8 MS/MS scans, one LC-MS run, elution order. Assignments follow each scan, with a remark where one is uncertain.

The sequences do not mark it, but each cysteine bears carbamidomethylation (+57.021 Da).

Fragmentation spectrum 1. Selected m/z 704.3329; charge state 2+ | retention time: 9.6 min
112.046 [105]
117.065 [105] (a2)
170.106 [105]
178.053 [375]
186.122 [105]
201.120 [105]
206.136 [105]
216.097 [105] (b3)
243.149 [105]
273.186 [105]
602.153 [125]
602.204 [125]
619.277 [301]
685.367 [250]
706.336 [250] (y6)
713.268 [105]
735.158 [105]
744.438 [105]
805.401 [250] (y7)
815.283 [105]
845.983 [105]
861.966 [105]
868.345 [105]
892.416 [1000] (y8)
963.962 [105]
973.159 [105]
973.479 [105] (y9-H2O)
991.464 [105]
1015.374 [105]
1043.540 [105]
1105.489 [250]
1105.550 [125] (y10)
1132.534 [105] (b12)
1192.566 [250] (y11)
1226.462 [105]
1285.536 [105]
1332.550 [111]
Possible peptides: {"SGASNVSVSDEVEK": "90%"}
Backbone bonds with an ion: 6 of 13; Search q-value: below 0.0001; Stretches of unproven order: S1-A3, N5-V6, S9-V12, E13-K14

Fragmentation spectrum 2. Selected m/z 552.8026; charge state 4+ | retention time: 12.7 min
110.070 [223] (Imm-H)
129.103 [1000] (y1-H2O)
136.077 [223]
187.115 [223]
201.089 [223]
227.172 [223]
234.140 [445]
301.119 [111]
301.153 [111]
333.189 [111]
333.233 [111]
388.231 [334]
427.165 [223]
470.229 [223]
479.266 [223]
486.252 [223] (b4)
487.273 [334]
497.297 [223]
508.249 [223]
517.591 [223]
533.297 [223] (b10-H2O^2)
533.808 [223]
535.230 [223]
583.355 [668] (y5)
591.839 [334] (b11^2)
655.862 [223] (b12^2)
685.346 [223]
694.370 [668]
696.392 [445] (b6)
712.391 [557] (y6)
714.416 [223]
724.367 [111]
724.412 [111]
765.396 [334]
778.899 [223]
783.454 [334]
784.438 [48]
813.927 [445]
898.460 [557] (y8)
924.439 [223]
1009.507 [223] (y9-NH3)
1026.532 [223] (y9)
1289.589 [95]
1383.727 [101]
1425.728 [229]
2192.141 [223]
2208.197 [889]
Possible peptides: {"KVEEPIKSATVQDAEIHVSK": "90%"}
Backbone bonds with an ion: 6 of 19; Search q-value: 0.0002; Stretches of unproven order: K1-E4, P5-I6, K7-V11, D13-A14, I16-K20

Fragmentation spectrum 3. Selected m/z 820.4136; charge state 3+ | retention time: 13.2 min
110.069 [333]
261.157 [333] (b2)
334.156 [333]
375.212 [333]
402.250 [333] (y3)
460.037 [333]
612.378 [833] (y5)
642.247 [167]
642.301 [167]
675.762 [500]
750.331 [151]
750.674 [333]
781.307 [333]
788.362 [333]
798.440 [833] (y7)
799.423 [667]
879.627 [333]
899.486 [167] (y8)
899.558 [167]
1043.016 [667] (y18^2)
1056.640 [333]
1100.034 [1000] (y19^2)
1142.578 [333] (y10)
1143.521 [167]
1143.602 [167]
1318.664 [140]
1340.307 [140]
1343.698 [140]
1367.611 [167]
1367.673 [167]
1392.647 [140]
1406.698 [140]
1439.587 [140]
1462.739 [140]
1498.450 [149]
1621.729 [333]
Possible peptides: {"LFNPPKKEM(ox)TDDQTGEPLVQR": "90%"}
Backbone bonds with an ion: 7 of 20; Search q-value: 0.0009; Stretches of unproven order: L1-F2, P4-D11, D12-Q13, G15-E16, P17-L18, V19-R21

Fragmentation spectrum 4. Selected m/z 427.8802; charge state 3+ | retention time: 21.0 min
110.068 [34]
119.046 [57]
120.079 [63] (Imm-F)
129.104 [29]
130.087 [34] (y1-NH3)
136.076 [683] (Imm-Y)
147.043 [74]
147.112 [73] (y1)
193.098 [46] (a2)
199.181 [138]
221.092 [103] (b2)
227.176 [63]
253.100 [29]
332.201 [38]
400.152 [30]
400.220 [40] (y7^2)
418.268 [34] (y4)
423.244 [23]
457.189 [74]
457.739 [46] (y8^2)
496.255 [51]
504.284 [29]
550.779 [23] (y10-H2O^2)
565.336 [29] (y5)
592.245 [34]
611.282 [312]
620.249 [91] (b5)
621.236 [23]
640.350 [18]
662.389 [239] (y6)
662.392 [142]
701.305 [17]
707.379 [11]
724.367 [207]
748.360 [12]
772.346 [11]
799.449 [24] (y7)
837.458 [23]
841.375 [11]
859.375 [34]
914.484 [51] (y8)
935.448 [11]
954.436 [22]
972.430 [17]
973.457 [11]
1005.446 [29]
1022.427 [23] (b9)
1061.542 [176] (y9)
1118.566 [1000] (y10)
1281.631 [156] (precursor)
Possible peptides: {"YGFDHPFASLK": "99%"}
Backbone bonds with an ion: 9 of 10; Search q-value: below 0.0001; Stretches of unproven order: A8-S9

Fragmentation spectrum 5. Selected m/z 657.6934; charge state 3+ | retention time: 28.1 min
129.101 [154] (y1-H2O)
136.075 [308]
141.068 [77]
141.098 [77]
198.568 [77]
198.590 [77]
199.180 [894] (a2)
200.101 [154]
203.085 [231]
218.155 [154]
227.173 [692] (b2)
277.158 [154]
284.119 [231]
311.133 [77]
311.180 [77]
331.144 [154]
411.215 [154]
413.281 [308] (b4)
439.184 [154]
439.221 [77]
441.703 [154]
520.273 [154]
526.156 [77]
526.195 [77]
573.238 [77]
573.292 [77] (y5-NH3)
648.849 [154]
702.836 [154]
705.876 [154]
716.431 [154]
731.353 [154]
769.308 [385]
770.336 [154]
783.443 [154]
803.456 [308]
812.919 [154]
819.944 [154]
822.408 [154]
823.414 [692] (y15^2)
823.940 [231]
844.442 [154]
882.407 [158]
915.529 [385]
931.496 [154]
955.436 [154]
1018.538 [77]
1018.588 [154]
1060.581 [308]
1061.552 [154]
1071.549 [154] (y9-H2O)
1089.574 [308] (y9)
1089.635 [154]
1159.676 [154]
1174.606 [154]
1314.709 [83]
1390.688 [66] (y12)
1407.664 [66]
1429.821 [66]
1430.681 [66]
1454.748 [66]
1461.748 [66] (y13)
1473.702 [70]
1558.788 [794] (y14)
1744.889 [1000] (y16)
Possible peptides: {"LLVSPADSVEEKLQSLDK": "90%"}
Backbone bonds with an ion: 6 of 17; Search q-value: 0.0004; Stretches of unproven order: D7-V9, E10-K18

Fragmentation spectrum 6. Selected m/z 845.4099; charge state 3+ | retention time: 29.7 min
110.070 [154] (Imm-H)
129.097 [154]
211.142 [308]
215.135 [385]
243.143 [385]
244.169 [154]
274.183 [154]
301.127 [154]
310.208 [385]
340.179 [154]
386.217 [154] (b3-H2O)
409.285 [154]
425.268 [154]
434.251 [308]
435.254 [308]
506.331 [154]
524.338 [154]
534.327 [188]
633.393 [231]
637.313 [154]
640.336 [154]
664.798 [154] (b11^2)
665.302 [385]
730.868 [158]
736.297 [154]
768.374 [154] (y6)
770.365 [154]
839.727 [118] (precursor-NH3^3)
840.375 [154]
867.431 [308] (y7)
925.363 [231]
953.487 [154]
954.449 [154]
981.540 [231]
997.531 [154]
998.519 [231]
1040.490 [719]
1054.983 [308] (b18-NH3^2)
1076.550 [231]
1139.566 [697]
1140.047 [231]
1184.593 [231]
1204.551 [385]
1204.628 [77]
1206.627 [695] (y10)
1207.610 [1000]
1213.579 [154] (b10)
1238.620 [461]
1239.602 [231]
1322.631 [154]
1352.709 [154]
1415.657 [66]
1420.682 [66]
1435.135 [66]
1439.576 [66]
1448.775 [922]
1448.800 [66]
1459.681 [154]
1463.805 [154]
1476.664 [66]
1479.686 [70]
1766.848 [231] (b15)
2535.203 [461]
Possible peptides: {"KFQSAGYFFHDPELVPDFAYR": "60%"}

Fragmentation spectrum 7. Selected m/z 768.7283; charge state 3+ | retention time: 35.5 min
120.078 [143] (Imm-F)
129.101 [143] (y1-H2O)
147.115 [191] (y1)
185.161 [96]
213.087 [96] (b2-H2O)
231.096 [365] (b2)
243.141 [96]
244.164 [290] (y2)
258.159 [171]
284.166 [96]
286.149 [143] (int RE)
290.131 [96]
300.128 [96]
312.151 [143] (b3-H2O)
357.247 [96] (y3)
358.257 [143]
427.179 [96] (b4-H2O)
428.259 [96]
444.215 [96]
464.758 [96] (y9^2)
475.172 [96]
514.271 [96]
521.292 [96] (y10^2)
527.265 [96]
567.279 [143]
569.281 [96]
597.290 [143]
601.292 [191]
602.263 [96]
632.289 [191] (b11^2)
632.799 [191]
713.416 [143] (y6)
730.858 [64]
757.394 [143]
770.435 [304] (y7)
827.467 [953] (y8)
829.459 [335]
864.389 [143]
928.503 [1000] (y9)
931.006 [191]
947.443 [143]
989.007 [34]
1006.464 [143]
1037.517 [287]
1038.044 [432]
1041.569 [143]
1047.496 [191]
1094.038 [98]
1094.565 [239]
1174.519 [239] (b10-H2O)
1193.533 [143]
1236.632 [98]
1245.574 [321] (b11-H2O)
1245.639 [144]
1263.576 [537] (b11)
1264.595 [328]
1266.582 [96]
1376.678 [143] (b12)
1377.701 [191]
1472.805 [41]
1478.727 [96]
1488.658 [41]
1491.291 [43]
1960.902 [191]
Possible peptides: {"ETVDFSRELDAITGGDLQLPK": "90%"}
Backbone bonds with an ion: 9 of 20; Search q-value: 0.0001; Stretches of unproven order: E1-T2, V3-A11, D16-Q18

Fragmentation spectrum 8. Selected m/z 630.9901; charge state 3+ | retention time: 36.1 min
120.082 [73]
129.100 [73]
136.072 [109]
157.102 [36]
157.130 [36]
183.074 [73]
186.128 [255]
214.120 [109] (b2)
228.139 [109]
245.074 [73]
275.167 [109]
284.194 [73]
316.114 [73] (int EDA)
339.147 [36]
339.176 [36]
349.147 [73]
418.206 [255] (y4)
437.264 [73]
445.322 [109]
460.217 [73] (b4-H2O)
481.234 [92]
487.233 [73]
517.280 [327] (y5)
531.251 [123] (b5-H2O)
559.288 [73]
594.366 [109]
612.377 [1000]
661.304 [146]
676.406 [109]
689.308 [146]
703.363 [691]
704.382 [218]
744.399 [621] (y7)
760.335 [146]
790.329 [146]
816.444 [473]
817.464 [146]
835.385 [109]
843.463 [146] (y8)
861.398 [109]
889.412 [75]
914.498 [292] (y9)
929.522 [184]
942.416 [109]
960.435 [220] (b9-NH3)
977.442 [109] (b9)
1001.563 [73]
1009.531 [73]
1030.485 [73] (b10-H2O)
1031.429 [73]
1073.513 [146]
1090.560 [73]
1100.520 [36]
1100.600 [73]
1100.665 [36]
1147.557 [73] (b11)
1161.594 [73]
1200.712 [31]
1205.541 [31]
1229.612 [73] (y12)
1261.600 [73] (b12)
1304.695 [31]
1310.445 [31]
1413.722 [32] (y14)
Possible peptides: {"NVTYALEDAAVNLVEGGR": "99%"}
Backbone bonds with an ion: 9 of 17; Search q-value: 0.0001; Stretches of unproven order: N1-V2, T3-Y4, A5-L6, E7-A9, E15-R18

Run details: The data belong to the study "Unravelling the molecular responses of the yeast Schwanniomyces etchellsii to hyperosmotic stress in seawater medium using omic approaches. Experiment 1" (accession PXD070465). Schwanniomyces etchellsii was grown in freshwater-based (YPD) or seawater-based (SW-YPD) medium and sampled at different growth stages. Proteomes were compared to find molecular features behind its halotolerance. Conditions of this sample: organism: Schwanniomyces etchellsii; strain: CECT 11406; material: yeast cells. Proteolysis: trypsin. MS/MS acquired on TripleTOF 6600+.